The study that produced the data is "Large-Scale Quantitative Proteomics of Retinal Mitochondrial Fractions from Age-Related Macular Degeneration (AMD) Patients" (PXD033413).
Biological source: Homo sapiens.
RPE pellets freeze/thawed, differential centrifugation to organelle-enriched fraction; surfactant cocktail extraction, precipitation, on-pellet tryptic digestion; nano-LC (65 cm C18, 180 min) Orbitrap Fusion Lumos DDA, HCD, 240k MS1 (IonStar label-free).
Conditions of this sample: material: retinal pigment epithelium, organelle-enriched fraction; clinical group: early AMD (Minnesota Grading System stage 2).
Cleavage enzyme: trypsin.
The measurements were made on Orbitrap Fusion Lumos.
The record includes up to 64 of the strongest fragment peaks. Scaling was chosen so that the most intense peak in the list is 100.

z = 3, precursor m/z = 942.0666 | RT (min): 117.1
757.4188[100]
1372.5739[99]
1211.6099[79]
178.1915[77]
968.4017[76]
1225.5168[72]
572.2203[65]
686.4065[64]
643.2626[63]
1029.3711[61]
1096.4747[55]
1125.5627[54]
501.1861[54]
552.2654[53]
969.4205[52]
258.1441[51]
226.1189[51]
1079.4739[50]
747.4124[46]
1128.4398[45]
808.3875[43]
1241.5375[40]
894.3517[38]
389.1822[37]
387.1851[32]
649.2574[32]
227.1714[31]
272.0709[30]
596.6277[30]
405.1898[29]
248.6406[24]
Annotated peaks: 552.27 y4+, 808.39 y6+ +QQ, 968.40 y7+ +C(cam), 1096.47 y8+ +Q, 1225.52 y9+ +E, 1372.57 y10+ +F, 258.14 y2-H2O+, 387.19 y3-H2O+, 389.18 int PQY
Likeliest peptide: TTPQYMENMEQVFEQC(cam)QQFEEK (90%)
PTMs: carbamidomethylation on C16 | Chemical formula: C120H178N30O43S3 | Calculated mass: 2823.1826 Da | Precursor error: -1.6 ppm | Backbone bonds with an ion: 6 of 21 | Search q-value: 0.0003 | Species: Homo sapiens | Precursor neutral mass: 2823.178 Da